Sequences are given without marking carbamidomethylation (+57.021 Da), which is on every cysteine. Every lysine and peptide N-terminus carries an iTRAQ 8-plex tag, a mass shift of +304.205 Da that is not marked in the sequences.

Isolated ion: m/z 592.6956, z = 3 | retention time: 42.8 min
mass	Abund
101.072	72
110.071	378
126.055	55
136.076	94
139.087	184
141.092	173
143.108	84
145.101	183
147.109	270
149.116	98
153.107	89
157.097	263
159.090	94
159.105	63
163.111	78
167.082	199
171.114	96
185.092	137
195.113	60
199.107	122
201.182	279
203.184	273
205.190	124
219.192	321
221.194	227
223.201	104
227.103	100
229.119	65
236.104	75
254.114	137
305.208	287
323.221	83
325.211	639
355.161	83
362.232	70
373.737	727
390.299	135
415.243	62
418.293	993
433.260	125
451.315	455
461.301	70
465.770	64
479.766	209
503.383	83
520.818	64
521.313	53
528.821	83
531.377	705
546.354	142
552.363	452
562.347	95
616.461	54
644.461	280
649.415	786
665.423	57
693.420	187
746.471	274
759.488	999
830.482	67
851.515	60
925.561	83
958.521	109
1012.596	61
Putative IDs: {"LLLDPSSPPTK": 0.99}
PTMs: only the fixed ones; Theoretical neutral mass: 1775.0654 Da; Share of listed intensity explained: 57%; Cleavages seen: 8 of 10; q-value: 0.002; From protein: Ragulator complex protein LAMTOR1 (LAMTOR1, A0A8C2P9X4); Taxon: Capra hircus
Ion assignments: 157.097 [int(PS-CO)] | 167.082 [int(PS-H2O)] | 185.092 [int(PS)] | 195.113 [int(PP)] | 199.107 [int(PT)] | 229.119 [int(LD)] | 325.211 [y3^2] | 373.737 [y4^2] | 390.299 [a1] | 418.293 [b1] | 451.315 [y1] | 503.383 [a2] | 531.377 [b2] | 552.363 [y2] | 616.461 [a3] | 644.461 [b3] | 649.415 [y3] | 746.471 [y4] | 759.488 [b4] | 925.561 [b6-H2O] | 1012.596 [b7-H2O]

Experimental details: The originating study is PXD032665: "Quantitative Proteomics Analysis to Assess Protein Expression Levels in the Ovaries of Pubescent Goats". Derived from Capra hircus. Sample conditions: strain: Anhui white goat; material: ovary; itraq mix: prepubertal and pubertal ovaries. Enzymatic digestion was performed using trypsin. The experiment used Q Exactive HF as its mass spectrometer.